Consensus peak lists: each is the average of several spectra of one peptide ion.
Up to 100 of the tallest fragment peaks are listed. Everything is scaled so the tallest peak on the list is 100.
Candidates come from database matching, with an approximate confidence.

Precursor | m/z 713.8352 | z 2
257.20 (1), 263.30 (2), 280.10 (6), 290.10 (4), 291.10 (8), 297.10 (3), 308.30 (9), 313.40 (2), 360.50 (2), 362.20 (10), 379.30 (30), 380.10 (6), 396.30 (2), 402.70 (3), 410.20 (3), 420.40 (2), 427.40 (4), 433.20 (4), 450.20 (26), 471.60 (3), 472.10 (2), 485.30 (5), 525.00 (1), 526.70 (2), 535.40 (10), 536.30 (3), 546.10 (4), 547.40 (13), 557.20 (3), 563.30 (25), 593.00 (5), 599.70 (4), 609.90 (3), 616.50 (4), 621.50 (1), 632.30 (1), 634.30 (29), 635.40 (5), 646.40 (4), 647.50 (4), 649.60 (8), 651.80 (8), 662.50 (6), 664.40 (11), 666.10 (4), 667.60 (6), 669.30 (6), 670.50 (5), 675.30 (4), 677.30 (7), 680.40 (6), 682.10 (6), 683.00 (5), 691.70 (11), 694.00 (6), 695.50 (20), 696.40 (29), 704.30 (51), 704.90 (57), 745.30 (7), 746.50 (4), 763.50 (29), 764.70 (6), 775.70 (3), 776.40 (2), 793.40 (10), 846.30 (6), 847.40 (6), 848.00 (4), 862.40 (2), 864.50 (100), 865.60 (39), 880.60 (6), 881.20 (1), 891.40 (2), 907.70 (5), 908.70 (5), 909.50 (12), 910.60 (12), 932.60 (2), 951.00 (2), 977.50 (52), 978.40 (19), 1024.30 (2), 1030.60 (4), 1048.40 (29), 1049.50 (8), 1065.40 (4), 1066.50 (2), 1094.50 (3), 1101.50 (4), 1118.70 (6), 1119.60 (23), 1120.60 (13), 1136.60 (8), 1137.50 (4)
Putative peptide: C(cam)FAAITESNAAGSK 99%
PTMs: carbamidomethylation on C1
Theoretical neutral mass: 1425.6558 Da
Explained intensity: 62%
Bond coverage: 9 of 13
Source protein: TATA-binding protein-associated factor mot1 (mot1, O43065)
Peaks accounted for:
- 362.20: y4
- 547.40: y6
- 634.30: y7
- 763.50: y8
- 864.50: y9
- 977.50: y10
- 1119.60: y12
- 308.30: b2
- 379.30: b3
- 450.20: b4
- 563.30: b5
- 664.40: b6
- 793.40: b7
- 1065.40: b10
- 1136.60: b11
- 745.30: y8-H2O
- 1030.60: y11-H2O
- 1101.50: y12-H2O
- 290.10: b2-H2O
- 646.40: b6-H2O
- 862.40: b8-H2O
- 280.10: a2
- 535.40: a5
- 1048.40: y11 or b10-NH3
- 704.90: precursor-H2O(2+)
- 380.10: b3 13C
- 635.40: y7 13C
- 865.60: y9 13C
- 978.40: y10 13C
- 1066.50: b10 13C
- 1120.60: y12 13C
- 1137.50: b11 13C

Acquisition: The sample was sourced from Schizosaccharomyces pombe. Which fragmentation method? CID. Low-resolution MS/MS; allow 0.5 m/z on fragment masses.